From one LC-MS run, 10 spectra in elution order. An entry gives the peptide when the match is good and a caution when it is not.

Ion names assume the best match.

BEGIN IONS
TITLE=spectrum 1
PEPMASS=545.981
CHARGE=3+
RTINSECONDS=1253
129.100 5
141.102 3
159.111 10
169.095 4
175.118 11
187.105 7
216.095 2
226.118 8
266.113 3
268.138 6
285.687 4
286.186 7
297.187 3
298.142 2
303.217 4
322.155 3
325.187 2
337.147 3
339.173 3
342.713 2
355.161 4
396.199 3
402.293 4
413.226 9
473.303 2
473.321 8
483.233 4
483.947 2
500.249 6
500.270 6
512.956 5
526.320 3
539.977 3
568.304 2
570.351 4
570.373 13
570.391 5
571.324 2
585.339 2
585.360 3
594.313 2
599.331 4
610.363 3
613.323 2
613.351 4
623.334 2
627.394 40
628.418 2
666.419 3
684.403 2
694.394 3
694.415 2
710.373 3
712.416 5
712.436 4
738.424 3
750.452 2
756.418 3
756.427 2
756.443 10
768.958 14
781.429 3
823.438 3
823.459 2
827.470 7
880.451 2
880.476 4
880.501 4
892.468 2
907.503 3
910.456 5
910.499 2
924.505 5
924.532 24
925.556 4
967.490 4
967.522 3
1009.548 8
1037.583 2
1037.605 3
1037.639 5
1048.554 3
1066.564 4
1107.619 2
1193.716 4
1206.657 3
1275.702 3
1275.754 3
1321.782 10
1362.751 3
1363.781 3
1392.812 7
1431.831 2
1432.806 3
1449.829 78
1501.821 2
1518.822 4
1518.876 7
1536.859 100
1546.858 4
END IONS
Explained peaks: no ion series assigned
Peptide matches: no confident match
Precursor neutral mass: 1634.921 Da

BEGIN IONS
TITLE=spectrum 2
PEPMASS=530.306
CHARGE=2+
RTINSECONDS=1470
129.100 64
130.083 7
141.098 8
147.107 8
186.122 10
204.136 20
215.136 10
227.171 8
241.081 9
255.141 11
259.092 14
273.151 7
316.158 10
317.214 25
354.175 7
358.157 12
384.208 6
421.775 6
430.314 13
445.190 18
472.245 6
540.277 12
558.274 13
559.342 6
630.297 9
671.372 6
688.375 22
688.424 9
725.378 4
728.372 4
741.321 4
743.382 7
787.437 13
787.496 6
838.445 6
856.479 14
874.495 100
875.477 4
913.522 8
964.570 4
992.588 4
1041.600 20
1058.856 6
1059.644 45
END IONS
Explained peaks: y2 +GK = 204.136; y3 +L = 317.214; y5 +EI = 559.342; y6 +E = 688.375; y7 +V = 787.437; y8 +S = 874.495; b2 +GK = 186.122; b3 +S = 273.151; b6 +VEE = 630.297; b7 +I = 743.382; b8 +L = 856.479; y1-H2O = 129.100; y1-NH3 = 130.083; y6-NH3 = 671.372; b3-H2O = 255.141; b7-H2O = 725.378; b8-H2O = 838.445; int. VEE = 358.157; int. SVEE = 445.190
Peptide matches:
1) GKSVEEILGK (prob. 0.99)
Explained intensity: 60%
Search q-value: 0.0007
From protein: Small ribosomal subunit protein uS5 (rpsE, P0A7W3)
Location: 158-167
Precursor neutral mass: 1058.597 Da

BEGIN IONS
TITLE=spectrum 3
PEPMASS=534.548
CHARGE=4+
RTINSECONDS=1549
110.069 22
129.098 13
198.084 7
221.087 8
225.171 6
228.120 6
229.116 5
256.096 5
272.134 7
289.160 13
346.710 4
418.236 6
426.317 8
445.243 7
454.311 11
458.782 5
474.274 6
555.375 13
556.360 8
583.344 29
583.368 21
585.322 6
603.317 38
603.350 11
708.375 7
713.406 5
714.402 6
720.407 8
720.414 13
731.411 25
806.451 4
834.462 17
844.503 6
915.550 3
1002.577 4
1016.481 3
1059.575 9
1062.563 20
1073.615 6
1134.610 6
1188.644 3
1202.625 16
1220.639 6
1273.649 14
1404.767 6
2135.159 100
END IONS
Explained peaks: y3 +GGR = 289.160; y5 +GV = 445.243; y7 +GT = 603.317; y8 +K = 731.411; y9 +I = 844.503; y10 +A = 915.550; y11 +S = 1002.577; y12 +A = 1073.615; y13 +D = 1188.644; y15++ +NL = 708.375; b4 = 454.311; b6 +EH = 720.414; b7 +N = 834.462; b8++ +L = 474.274; b9 +D = 1062.563; b11 +AS = 1220.639; b13 +AI = 1404.767; y3-NH3 = 272.134; y8-H2O = 713.406; y8-NH3 = 714.402; b11-H2O = 1202.625; b12-H2O = 1273.649; a4 = 426.317; precursor = 2135.159; immonium H = 110.069
Peptide matches:
1) RLLAEHNLDASAIKGTGVGGR (prob. 0.99)
Explained intensity: 67%
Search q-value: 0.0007
From protein: Dihydrolipoyllysine-residue succinyltransferase component of 2-oxoglutarate dehydrogenase complex (sucB, P0AFG7)
Location: 120-140
Precursor neutral mass: 2134.163 Da

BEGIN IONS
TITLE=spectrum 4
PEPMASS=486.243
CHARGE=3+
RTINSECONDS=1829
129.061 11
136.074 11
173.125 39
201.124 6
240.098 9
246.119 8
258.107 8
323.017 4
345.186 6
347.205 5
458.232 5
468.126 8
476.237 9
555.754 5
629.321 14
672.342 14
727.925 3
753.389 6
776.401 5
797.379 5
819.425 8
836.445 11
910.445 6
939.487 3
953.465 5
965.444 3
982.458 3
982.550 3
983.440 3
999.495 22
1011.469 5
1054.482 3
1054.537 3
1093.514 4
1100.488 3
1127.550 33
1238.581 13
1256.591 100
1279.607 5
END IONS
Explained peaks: y3 +TAR = 347.205; y4 +E = 476.237; y6++ +GR = 345.186; y7 +F = 836.445; y8 +Y = 999.495; y9 +Q = 1127.550; y10 +E = 1256.591; b2 +SL = 201.124; b4 +EQ = 458.232; b9++ = 555.754; y6-NH3 = 672.342; y7-NH3 = 819.425; y8-NH3 = 982.458; y10-H2O = 1238.581; b9-NH3 = 1093.514; a2 = 173.125; int. EQ-H2O = 240.098; int. EQ = 258.107; immonium Y = 136.074
Peptide matches:
1) SLEQYFGRETAR (prob. 0.99)
Explained intensity: 75%
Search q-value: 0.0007
From protein: Small ribosomal subunit protein uS9 (rpsI, P0A7X5)
Location: 34-45
Precursor neutral mass: 1455.707 Da

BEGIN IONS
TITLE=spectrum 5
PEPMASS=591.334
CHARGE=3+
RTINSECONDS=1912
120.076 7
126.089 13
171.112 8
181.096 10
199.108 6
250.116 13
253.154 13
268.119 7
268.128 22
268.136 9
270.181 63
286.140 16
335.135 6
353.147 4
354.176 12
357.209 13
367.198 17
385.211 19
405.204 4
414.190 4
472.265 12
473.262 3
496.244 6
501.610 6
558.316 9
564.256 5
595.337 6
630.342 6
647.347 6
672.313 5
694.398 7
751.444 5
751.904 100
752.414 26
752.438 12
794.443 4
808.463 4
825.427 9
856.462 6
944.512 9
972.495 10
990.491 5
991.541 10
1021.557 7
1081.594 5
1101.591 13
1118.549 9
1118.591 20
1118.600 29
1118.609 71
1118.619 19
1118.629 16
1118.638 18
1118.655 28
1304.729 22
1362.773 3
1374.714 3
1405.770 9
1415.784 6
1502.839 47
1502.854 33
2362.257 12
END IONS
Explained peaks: no ion series assigned
Peptide matches: unknown
Precursor neutral mass: 1770.980 Da

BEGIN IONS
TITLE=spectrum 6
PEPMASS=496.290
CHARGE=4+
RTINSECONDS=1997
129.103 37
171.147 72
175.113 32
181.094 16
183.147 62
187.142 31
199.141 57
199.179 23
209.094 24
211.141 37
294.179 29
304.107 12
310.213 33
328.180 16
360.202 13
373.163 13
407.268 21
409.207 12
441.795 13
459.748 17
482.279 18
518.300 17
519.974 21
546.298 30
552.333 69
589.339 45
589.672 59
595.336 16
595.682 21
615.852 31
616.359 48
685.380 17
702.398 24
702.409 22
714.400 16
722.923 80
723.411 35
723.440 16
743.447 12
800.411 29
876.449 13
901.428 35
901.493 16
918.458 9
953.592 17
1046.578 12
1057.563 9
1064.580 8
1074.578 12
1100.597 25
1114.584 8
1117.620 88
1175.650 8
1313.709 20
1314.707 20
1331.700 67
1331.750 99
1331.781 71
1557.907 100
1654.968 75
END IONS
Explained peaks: y6 = 702.398; y8 +TD = 918.458; y8++ = 459.748; y9 +K = 1046.578; y10 +A = 1117.620; y11++ +L = 615.852; y12 +T = 1331.750; y13++ +I = 722.923; y13+++ = 482.279; y14 +L = 1557.907; y14+++ = 519.974; y15 +P = 1654.968; y15+++ = 552.333; y16+++ +E = 595.336; b2 +VV = 199.141; y6-NH3 = 685.380; y7-NH3 = 800.411; y10-NH3 = 1100.597; y12-H2O = 1313.709; y12-NH3 = 1314.707; y13-NH3++ = 714.400; a2 = 171.147
Peptide matches:
1) VVEPLITLAKTDSVANRR (prob. 0.99)
Explained intensity: 48%
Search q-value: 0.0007
From protein: Large ribosomal subunit protein bL17 (rplQ, P0AG46)
Location: 47-64
Precursor neutral mass: 1981.131 Da

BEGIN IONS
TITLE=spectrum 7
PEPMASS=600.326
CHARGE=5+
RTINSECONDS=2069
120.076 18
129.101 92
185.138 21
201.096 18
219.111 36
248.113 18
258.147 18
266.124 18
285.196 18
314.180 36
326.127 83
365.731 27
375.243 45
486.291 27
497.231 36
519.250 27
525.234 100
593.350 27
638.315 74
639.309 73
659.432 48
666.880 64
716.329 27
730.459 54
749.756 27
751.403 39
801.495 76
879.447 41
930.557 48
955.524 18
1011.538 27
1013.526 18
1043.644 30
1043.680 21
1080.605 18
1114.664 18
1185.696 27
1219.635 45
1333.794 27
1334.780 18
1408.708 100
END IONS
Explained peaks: y6 = 659.432; y7 +A = 730.459; y7++ = 365.731; y8 +A = 801.495; y11 +ALE = 1114.664; y12 +A = 1185.696; y12++ = 593.350; y13++ +F = 666.880; b3 +MGH = 326.127; b6 +AGA = 525.234; b7 +I = 638.315; b8 +I = 751.403; b10 +AG = 879.447; b16 = 1408.708; a6 = 497.231; int. EK = 258.147; int. GHA = 266.124
Peptide matches:
1) MGHAGAIIAGGKGTADEKFAALEAAGVKTVR (prob. 0.90)
Explained intensity: 53%
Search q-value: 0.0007
From protein: Succinate--CoA ligase [ADP-forming] subunit alpha (sucD, P0AGF1)
Location: 245-275
Precursor neutral mass: 2996.594 Da

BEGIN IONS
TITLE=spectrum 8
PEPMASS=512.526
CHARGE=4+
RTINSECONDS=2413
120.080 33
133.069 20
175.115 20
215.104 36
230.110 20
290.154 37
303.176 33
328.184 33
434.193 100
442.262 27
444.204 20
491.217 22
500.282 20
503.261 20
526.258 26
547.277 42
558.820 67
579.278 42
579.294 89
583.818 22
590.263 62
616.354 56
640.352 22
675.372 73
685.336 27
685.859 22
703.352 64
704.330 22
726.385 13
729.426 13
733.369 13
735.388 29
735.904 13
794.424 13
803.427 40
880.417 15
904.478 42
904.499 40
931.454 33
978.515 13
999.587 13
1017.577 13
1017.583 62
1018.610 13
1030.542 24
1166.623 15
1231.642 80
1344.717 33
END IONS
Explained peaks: y4 = 434.193; y5 +L = 547.277; y6 +K = 675.372; y7 +Q = 803.427; y8 +T = 904.478; y9 +L = 1017.577; y10++ +V = 558.820; y11 +D = 1231.642; y13++ +LI = 729.426; b5 = 590.263; b6 +L = 703.352; b8 +ID = 931.454; b9 +V = 1030.542; y9-H2O++ = 500.282; b5-CH4SO = 526.258; b6-H2O = 685.336; int. DV = 215.104; int. IDV = 328.184; int. KAEL = 442.262
Peptide matches:
1) M(+15.99)NKAELIDVLTQKLGSDR (prob. 0.99)
Explained intensity: 51%
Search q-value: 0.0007
From protein: DNA-binding protein HupB (hupB, P9WMK7)
Location: 3-20
Precursor neutral mass: 2046.075 Da

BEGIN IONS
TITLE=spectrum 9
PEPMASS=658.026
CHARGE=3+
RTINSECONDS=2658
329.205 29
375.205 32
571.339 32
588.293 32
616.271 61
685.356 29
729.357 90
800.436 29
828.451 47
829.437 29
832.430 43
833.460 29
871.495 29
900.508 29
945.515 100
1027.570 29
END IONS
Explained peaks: y6 = 685.356; y7 +F = 832.430; y8 +L = 945.515; y14++ = 800.436; b5 = 616.271; b6 +I = 729.357; b9 +VAK = 1027.570; int. LFN = 375.205
Peptide matches:
1) TRDNEIVAKLFNELGPR (prob. 0.90)
Explained intensity: 62%
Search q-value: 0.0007
From protein: Large ribosomal subunit protein bL17 (rplQ, P0AG46)
Location: 70-86
Precursor neutral mass: 1971.056 Da

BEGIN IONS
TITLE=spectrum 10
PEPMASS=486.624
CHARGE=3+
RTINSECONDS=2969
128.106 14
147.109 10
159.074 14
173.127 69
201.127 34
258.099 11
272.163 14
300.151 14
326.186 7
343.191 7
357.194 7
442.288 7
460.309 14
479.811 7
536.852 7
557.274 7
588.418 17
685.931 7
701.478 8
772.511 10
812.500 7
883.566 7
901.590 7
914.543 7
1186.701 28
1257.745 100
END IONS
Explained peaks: y4 = 460.309; y5 +K = 588.418; y8 +EAL = 901.590; y9++ +G = 479.811; y11 +DI = 1186.701; y12 +A = 1257.745; y13++ +L = 685.931; b2 +SL = 201.127; b3 +A = 272.163; y8-H2O = 883.566; y8-H2O++ = 442.288; a2 = 173.127
Peptide matches:
1) SLADIGEALKTVLK (prob. 0.90)
Explained intensity: 71%
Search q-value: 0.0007
From protein: Succinate--CoA ligase [ADP-forming] subunit alpha (sucD, P0AGF1)
Location: 276-289
Precursor neutral mass: 1456.850 Da

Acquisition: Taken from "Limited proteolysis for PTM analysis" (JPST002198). A mycobacterial DNA-binding protein with a long lysine-rich intrinsically disordered region was analysed for post-translational modifications by limited trypsin proteolysis. The native mycobacterial protein was compared with a recombinant version expressed in E. coli, which lacked the lysine methylation. The protein sample was treated with trypsin for digestion. Recorded on TripleTOF 5600.